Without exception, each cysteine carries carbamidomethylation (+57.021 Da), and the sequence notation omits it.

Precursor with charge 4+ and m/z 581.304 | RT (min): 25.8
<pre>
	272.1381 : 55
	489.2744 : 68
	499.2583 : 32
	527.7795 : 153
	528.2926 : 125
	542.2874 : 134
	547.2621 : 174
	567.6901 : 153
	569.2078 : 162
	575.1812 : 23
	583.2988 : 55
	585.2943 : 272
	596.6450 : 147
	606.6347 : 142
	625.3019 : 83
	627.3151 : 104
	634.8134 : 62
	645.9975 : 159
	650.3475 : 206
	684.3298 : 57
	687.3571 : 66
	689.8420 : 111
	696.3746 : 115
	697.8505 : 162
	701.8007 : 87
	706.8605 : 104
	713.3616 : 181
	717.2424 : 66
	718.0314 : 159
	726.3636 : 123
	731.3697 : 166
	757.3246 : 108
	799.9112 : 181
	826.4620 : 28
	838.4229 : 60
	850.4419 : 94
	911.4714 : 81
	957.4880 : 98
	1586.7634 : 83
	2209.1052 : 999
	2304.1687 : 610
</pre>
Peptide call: LGAGLRNDNNKDVELSHTVNR 90%
Molecular formula: C95H160N34O34; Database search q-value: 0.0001; Neutral mass: 2321.187 Da; Order taken from the database: A3-N9, N10-K11, V13-E14, S16-H17, T18-R21
What each peak is:
y2-NH3	272.1381
y4	489.2744
int(LRND)	499.2583
y9^2	527.7795
y10^2	585.2943
b12^2	634.8134
y12-NH3^2	697.8505
y6	713.3616
y19^3	718.0314
y7	826.4620
b9	911.4714
y20	2209.1052

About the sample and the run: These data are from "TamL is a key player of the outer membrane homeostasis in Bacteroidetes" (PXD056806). Source species: Flavobacterium johnsoniae. Experimental condition: medium: CYE medium. enzyme=trypsin. Instrument for these spectra: timsTOF Pro.